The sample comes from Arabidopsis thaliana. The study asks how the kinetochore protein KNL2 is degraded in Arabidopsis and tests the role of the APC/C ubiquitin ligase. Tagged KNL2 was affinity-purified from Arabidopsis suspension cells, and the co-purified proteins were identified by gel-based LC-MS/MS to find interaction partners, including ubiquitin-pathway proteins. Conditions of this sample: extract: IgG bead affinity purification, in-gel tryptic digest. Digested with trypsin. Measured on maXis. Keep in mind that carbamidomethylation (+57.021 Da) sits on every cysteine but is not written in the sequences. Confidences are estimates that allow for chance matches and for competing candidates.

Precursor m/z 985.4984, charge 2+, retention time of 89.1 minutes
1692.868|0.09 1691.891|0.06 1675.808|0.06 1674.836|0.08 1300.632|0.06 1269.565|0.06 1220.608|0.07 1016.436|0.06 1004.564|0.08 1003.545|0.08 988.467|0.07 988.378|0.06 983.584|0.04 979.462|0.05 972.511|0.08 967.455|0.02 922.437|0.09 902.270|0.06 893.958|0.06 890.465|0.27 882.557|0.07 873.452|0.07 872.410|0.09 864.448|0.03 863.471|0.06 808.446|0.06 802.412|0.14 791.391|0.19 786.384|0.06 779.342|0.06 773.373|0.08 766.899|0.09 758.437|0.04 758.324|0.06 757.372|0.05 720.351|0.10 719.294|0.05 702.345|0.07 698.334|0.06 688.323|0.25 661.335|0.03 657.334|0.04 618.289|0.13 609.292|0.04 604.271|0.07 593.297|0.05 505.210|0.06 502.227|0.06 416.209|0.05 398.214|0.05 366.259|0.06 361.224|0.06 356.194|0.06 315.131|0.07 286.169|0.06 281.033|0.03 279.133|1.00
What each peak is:
mz,ion
279.133,y2
967.455,y8
720.351,b7
791.391,b8
890.465,b9
1003.545,b10
1691.891,b16
688.323,y6-18
702.345,b7-18
773.373,b8-18
1674.836,b16-17
315.131,int. NEA
Plausible peptides:
1) SLADAYVAVLNFNEALPY | very likely, 85%
Modifications: none
Bond coverage: 5 of 17
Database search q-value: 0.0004